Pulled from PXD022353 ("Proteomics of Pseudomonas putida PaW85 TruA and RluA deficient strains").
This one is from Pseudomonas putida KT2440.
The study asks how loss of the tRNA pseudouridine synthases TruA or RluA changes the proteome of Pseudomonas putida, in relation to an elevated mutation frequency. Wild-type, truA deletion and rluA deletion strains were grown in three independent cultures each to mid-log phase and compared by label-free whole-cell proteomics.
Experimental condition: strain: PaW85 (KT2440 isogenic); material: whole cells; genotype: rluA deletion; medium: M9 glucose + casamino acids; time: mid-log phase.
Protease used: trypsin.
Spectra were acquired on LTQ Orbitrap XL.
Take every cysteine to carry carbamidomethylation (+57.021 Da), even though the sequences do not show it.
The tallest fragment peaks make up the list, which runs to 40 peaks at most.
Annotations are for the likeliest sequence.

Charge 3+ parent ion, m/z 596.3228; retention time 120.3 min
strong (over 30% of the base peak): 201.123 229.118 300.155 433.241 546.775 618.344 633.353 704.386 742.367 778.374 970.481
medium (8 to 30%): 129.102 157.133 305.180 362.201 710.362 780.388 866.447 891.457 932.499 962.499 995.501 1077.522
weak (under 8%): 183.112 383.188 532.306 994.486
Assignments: 305.180 y3, 362.201 y4, 433.241 y5, 532.306 y6, 633.353 y7, 704.386 y8, 932.499 y10, 742.367 b7, 970.481 b9, 129.102 y1-H2O, 300.155 DLA internal
What it could be: {"KLAEENGIDLATVAGTGK": "99%"}
PTMs: none
Molecular formula: C76H131N21O28
Matched intensity: 43%
Backbone bonds with an ion: 9 of 17
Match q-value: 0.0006
Protein match: Dihydrolipoyllysine-residue succinyltransferase component of 2-oxoglutarate dehydrogenase complex (sucB, Q88FB0)
Species: Pseudomonas putida